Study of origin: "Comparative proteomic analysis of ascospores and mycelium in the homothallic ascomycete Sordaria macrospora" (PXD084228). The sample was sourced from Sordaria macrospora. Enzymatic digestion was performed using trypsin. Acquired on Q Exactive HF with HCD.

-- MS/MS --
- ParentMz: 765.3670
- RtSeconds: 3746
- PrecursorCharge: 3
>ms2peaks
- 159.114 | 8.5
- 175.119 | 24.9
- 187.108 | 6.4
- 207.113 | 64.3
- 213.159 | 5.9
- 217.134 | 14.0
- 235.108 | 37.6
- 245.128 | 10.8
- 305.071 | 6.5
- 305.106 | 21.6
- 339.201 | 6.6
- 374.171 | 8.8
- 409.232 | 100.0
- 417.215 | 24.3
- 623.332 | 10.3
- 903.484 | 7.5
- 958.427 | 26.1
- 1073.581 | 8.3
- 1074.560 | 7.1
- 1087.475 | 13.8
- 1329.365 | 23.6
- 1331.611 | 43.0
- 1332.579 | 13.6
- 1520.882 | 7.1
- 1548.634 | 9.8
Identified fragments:
175.119	y1
409.232	y3
623.332	y5
958.427	y8
1087.475	y9
1331.611	y11
1548.634	y13
235.108	b2
417.215	b4-H2O
207.113	a2
159.114	int(SV-CO)
187.108	int(SV)
213.159	int(VL)
217.134	int(PF-CO)
245.128	int(PF)
374.171	int(PFE)
Sequences that fit:
1) AYISVVLGC[+57.0215]PFEGYDVDPHR | 0.90
Chemical formula: C104H152N26O31S; Mass error: -2.0 ppm; Share of listed intensity explained: 80%; Bonds covered: 8 of 19; Taxon: Sordaria macrospora; Measured neutral mass: 2293.079 Da; Stretches of unproven order: A1-Y2, I3-L7, G8-C9, P10-F11, G13-D15, V16-D17, P18-H19